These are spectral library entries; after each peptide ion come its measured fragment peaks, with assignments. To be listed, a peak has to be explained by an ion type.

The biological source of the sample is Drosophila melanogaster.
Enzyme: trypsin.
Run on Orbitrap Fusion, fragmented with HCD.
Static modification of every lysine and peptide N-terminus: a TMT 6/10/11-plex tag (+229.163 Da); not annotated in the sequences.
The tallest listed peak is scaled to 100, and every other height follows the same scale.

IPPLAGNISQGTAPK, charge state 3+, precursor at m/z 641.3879
172.072 3 internal GN
216.098 5 internal SQ
230.170 23 cleaved tag
237.168 5 y2++
243.108 6 internal AGN
315.259 8 a1+
343.254 28 b1+
376.275 19 y1+
379.233 4 internal PPLA
436.255 3 internal PPLAG
440.306 4 b2+
473.328 100 y2+
544.365 15 y3+
550.298 12 internal PPLAGN
622.448 3 a4+
635.387 4 prec-H2O+++
645.413 9 y4+
650.443 36 b4+
684.423 7 y5-H2O+
702.434 25 y5+
721.480 14 b5+
778.502 19 b6+
813.464 4 y6-NH3+
830.493 5 y6+
864.550 4 a7+
892.545 39 b7+
899.514 4 y7-H2O+
917.525 11 y7+
977.634 3 a8+
1005.629 7 b8+
1092.660 4 b9+
Probability: 0.99

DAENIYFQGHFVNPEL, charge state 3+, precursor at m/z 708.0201
120.081 17 F immonium
136.076 44 Y immonium
167.093 15 internal GH-CO
195.087 10 internal GH
199.108 23 internal PE-CO
227.102 29 internal PE
230.170 18 cleaved tag
243.134 10 y2-H2O+
342.156 10 internal GHF
345.197 11 b1+
358.197 15 y3+
416.234 11 b2+
470.214 7 internal FQGH
545.276 27 b3+
631.324 10 a4+
659.319 100 b4+
702.840 21 b10++
703.342 33 b10++ 13C
744.409 21 a5+
772.403 68 b5+
776.375 11 b11++
776.876 21 b11++ 13C
935.467 41 b6+
1082.534 18 b7+
1210.593 15 b8+
1211.596 15 b8+ 13C
1267.614 23 b9+
1268.617 27 b9+ 13C
Probability: 0.99

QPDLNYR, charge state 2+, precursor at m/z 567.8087
136.076 22 Y immonium
158.093 12 y1-NH3+
175.119 39 y1+
213.087 13 internal PD
228.135 5 internal LN
230.170 64 cleaved tag
250.119 6 internal NY-CO
278.114 4 internal NY
321.156 17 y2-NH3+
326.171 8 internal PDL
330.234 51 a1+
338.182 10 y2+
358.229 83 b1+
435.199 11 y3-NH3+
440.214 12 internal PDLN
452.226 6 y3+
548.283 5 y4-NH3+
559.296 6 prec-NH3++
565.310 100 y4+
570.309 79 b3+
603.278 6 internal PDLNY
663.310 4 y5-NH3+
680.337 6 y5+
683.394 20 b4+
760.364 12 y6-NH3+
769.442 6 a5+
777.390 68 y6+
797.437 30 b5+
Probability: 0.99